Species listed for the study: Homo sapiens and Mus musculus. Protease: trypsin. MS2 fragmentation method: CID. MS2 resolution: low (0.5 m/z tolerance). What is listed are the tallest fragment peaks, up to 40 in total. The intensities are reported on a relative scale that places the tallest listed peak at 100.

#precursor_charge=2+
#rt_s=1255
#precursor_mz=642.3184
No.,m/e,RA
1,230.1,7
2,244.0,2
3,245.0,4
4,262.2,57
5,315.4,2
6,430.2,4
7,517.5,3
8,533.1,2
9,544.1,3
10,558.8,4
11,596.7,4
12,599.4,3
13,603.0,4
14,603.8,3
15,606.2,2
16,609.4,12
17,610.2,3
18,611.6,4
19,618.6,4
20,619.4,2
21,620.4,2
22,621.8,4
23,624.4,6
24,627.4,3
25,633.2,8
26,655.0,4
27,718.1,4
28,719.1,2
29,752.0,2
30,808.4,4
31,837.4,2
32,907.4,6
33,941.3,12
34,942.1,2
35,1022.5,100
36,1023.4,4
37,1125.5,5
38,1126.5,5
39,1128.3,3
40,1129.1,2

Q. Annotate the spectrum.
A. y2 +SR 262.2, y8 941.3, b2 +[+229.1629]-IS 430.2, b5 +SMC[+57.0215] 808.4, b6 +V 907.4, b7 +D 1022.5, y2-H2O 244.0, y2-NH3 245.0, y7-NH3 837.4, prec-H2O^2 633.2, b7 iso1 1023.4

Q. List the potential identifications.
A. [+229.1629]-ISSMC[+57.0215]VDSR (prob. 99%)

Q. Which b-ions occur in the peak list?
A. b2, b5, b6 and b7.